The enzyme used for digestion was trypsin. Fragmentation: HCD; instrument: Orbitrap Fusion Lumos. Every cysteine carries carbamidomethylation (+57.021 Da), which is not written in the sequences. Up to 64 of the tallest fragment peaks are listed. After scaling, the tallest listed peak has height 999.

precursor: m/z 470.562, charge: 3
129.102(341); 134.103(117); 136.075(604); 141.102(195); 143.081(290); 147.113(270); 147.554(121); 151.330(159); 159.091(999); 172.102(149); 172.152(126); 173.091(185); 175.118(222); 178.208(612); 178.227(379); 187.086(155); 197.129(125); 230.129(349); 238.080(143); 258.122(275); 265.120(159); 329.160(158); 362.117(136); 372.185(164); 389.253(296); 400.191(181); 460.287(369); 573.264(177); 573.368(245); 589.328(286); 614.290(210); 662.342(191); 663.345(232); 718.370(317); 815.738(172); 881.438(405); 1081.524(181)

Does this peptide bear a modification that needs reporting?
Yes, report a diglycine remnant of ubiquitin on K10.

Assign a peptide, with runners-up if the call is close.
AAWAEYEAEK[GG]K (very high)

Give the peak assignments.
y1-H2O at 129.102, immonium Y at 136.075, b2 at 143.081, y1 at 147.113, immonium W at 159.091, int. AW-CO at 230.129, int. AW at 258.122, b3 at 329.160, int. EK[GG] at 372.185, y2 at 389.253, b4 at 400.191, y4 at 589.328, y5 at 718.370, y6 at 881.438, y8 at 1081.524

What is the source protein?
Transcriptional regulator ATRX (ATRX, P46100), residues 2273 to 2283.